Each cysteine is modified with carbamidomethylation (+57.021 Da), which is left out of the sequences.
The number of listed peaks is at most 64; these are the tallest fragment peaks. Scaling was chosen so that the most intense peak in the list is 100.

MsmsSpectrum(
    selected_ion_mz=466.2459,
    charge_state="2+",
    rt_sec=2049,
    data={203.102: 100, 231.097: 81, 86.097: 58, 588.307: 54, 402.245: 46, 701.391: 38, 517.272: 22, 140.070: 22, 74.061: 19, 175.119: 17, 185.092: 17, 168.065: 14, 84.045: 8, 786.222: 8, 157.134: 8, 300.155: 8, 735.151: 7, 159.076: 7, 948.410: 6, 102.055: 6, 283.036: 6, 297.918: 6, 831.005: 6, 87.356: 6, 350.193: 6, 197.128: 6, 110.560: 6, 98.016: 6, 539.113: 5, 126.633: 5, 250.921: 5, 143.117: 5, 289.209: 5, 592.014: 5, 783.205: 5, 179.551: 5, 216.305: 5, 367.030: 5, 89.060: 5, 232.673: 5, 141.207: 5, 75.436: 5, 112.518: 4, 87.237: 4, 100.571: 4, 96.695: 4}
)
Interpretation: TEIADLNR
Confidence: confident
Modifications: none
Chemical formula: C38H66N12O15
Error: +0.2 ppm
Intensity explained: 67%
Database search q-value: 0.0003
Neutral mass: 930.477 Da
Order not shown by the fragments: T1-E2, L6-N7
Fragment ions: [(74.061, "a1"), (84.045, "imm E-H2O"), (86.097, "imm L/I"), (102.055, "imm E"), (175.119, "y1"), (203.102, "a2"), (231.097, "b2"), (300.155, "internal-IAD"), (402.245, "y3"), (517.272, "y4"), (588.307, "y5"), (701.391, "y6")]

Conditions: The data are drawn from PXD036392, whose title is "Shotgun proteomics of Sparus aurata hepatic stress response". The biological material was derived from Sparus aurata. The digesting enzyme was trypsin. Instrument for these spectra: Q Exactive.